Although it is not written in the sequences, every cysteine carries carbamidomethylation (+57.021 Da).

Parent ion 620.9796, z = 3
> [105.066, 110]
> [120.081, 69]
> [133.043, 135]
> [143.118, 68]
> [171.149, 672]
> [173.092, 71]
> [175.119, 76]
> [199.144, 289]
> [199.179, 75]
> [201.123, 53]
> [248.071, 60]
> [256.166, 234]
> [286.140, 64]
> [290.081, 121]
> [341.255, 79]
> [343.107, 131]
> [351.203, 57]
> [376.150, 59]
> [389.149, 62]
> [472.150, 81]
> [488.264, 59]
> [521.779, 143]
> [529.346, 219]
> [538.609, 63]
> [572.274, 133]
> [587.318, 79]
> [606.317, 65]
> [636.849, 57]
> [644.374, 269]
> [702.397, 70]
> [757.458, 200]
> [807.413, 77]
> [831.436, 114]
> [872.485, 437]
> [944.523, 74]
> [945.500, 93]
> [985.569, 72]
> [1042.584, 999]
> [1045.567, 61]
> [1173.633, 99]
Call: EACEVVGATLETLHFGK
Confidence: confident
Alternatives: nothing close
Molecular formula: C81H129N21O27S; Calculated mass: 1859.9087 Da; Mass error: +4.4 ppm; Backbone bonds with an ion: 8 of 16; Source protein: mitogen-activated protein kinase kinase kinase (MAP3K5, A0A1D5PTJ8); Residues: 98-114; Neutral mass: 1859.917 Da
Matched peaks:
Imm-F 120.081
Imm-C(cam) 133.043
a2 173.092
b3-H2O 343.107
y3 351.203
b4-H2O 472.150
y4 488.264
y11²⁺ 587.318
y12²⁺ 636.849
y6 702.397
y7 831.436
y8 944.523
y9 1045.567
y11 1173.633

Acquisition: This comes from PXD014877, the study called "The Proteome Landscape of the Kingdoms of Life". Conditions of this sample: organism: Gallus gallus; fraction: high-pH fraction 7. The proteins were cleaved with trypsin. Mass spectrometer Q Exactive, fragmentation HCD.